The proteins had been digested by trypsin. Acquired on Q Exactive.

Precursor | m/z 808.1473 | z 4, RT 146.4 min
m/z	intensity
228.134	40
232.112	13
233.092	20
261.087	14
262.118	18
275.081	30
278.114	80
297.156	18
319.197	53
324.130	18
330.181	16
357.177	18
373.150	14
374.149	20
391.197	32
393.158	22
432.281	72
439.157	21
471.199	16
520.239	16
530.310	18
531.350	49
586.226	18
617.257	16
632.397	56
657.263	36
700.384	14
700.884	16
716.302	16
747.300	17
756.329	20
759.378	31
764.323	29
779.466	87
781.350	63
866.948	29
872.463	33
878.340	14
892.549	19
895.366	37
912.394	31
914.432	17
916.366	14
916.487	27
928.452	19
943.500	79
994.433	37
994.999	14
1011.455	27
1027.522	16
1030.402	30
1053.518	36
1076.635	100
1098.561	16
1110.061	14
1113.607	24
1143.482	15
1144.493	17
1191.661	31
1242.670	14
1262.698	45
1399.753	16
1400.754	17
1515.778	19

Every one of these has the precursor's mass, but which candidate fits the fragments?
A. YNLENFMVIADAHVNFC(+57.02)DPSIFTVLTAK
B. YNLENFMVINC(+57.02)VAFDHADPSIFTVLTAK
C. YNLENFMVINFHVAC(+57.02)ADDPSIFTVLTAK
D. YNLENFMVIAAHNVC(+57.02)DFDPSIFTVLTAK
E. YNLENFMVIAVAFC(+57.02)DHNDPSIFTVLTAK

B; YNLENFMVINC(+57.02)VAFDHADPSIFTVLTAK. Counting the matched b and y ions gives 16 for A, 21 for B, 16 for C, 17 for D and 16 for E.

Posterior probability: 0.99
Ion assignments: {"228.134": "NL internal", "261.087": "b(2)-NH3", "262.118": "NF internal", "275.081": "NC(+57.02) internal", "278.114": "b(2)", "319.197": "y(3)", "324.130": "DHA internal", "357.177": "NLE internal", "374.149": "NC(+57.02)V internal", "391.197": "b(3)", "393.158": "NFM internal", "432.281": "y(4)", "439.157": "DHAD internal", "471.199": "AFDH internal", "520.239": "b(4)", "530.310": "y(10)-NH3(2+)", "531.350": "y(5)", "617.257": "b(5)-NH3", "632.397": "y(6)", "700.384": "y(13)(2+)", "700.884": "y(13)(2+) isotope", "764.323": "b(6)-NH3", "779.466": "y(7)", "781.350": "b(6)", "866.948": "y(16)(2+)", "892.549": "y(8)", "895.366": "b(7)-NH3", "912.394": "b(7)", "916.487": "y(17)(2+)", "994.433": "b(8)-NH3", "1011.455": "b(8)", "1053.518": "y(19)(2+)", "1076.635": "y(10)", "1110.061": "y(20)(2+)", "1191.661": "y(11)", "1262.698": "y(12)", "1399.753": "y(13)", "1400.754": "y(13) isotope"}